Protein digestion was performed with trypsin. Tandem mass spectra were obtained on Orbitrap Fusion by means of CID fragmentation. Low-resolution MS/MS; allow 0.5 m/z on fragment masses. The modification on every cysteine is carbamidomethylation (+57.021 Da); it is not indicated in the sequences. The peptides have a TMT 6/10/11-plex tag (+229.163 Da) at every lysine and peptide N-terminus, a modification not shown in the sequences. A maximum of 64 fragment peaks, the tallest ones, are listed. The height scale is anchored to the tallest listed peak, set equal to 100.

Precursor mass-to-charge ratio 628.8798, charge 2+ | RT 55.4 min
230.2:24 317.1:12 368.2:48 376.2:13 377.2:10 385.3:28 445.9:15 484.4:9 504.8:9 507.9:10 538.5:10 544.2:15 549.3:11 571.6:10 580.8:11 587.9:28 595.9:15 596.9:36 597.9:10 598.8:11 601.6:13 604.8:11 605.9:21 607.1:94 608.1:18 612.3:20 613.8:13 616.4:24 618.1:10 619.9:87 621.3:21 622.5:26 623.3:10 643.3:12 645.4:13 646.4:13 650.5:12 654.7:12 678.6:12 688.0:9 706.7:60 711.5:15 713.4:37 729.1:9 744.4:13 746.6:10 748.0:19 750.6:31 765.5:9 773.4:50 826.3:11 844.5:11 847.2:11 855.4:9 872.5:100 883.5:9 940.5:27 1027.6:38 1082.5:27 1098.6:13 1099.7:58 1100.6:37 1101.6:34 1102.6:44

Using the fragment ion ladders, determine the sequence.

The precursor at m/z 628.8798 with charge 2+ has a neutral mass of 1255.745 Da.

For the y series, read from the C-terminus and start from water plus a proton (19.018):
y? 385.3: +366.3 = unidentified residues
y? 484.4: +99.1 = V
y? 612.3: +127.9 = Q
y? 713.4: +101.1 = T
y? 883.5: +170.1 = a gap that may be A + V, or G + L/I (this step gives no order)
y? 940.5: +57.0 = G
Remainder from the last y ion to MH+: 316.3 = S with the terminal +229.16

b series, N-terminal residue first, counted from a proton (1.007):
b1 317.1: +316.1 = S with the terminal +229.16
b? 544.2: +227.1 = a gap that may be A + R, or L/I + N, or Q + V (this step gives no order)
b? 645.4: +101.2 = T
b? 773.4: +128.0 = Q
b? 872.5: +99.1 = V
b? 1082.5: +210.0 = a gap that may be L/I + P (this step gives no order)
From the last b ion to the whole peptide (MH+, less water): 156.2 = R

So far the sequence reads SG{170.1}TQV{210.0}R, with masses in place of the unread parts.

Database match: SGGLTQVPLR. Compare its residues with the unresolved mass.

Gap 170.1 -> GL (170.106)
Gap 210.0 -> PL (210.137)
Peptide mass: 1255.745 Da (calculated).

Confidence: confident, 99%
Ion assignments:
317.1 b1
368.2 y3-NH3
385.3 y3
484.4 y4
544.2 b4
612.3 y5
619.9 precursor-H2O++
645.4 b5
713.4 y6
773.4 b6
855.4 b7-NH3
872.5 b7
883.5 y8
940.5 y9
1082.5 b9